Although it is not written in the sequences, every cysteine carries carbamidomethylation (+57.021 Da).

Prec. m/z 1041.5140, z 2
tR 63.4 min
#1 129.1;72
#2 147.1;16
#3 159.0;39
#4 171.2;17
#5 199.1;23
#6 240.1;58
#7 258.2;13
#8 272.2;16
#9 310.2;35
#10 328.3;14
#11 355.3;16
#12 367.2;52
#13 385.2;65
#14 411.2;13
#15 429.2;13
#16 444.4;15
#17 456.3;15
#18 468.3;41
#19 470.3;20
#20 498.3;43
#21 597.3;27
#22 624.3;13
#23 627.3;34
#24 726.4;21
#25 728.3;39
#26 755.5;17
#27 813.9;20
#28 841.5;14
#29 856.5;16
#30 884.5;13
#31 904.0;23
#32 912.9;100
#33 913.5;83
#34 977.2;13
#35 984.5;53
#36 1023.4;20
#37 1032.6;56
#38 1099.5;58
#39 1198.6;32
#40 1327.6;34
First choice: EKPTWLEVDAGKMEGTYK
How sure: near certain, 99%
Close rivals: n/a
PTMs: none
Calculated mass: 2081.0139 Da
Precursor error: -0.2 ppm
Share of listed intensity explained: 71%
Backbone bonds with an ion: 16 of 17
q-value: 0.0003
Ions assigned: 147.1 is y1 | 310.2 is y2 | 411.2 is y3 | 468.3 is y4 | 597.3 is y5 | 728.3 is y6 | 856.5 is y7 | 913.5 is y8 | 984.5 is y9 | 1099.5 is y10 | 1198.6 is y11 | 1327.6 is y12 | 813.9 is y14(2+) | 912.9 is y16(2+) | 977.2 is y17(2+) | 258.2 is b2 | 355.3 is b3 | 456.3 is b4 | 755.5 is b6 | 884.5 is b7 | 129.1 is y1-H2O | 904.0 is y16-H2O(2+) | 240.1 is b2-H2O | 624.3 is b5-H2O | 1032.6 is parent-H2O(2+) | 159.0 is immonium W

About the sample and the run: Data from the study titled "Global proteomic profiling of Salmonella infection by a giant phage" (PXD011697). Organism of origin: Salmonella phage SPN3US. Sample conditions: material: cells; medium: M9CA medium with glucose. Proteolysis was carried out with trypsin. MS/MS acquired on Orbitrap Fusion Lumos. Fragments were measured at unit resolution, so match them within 0.5 m/z.